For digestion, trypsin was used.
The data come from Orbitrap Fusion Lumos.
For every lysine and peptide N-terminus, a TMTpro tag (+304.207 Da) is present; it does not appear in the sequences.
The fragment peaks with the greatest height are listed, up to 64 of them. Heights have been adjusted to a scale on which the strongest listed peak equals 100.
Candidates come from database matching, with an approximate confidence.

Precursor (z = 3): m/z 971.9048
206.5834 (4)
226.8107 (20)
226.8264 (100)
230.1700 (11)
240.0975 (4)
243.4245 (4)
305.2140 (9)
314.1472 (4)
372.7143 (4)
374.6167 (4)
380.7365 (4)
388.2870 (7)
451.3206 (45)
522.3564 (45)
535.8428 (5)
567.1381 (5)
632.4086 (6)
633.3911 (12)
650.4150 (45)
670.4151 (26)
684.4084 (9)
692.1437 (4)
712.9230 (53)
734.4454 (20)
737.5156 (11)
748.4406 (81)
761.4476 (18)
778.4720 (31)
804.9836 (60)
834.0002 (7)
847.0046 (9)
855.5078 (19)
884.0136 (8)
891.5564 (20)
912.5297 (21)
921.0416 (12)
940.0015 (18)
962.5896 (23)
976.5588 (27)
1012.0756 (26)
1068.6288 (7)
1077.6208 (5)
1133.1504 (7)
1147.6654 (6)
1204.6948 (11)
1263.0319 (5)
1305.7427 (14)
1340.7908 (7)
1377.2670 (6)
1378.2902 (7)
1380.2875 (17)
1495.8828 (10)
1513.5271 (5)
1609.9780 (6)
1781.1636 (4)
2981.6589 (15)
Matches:
1) KGYIN(-nh3)SLGALTGGQALQQAK (more likely than not, 70%)
Precursor neutral mass: 2912.693 Da
Marked peaks: 305.2140: whole tag; 314.1472: int GGQA; 451.3206: y1+; 522.3564: y2+; 535.8428: b4++; 632.4086: y3-H2O+; 633.3911: y3-NH3+; 650.4150: y3+; 684.4084: b7++; 712.9230: b8++; 737.5156: b1+; 748.4406: b9++; 761.4476: y4-NH3+; 778.4720: y4+; 804.9836: b10++; 855.5078: b11++; 884.0136: b12++; 891.5564: y5+; 912.5297: b13++; 962.5896: y6+; 976.5588: b14++; 1012.0756: b15++; 1147.6654: y8+; 1204.6948: y9+; 1305.7427: y10+; 1495.8828: b9+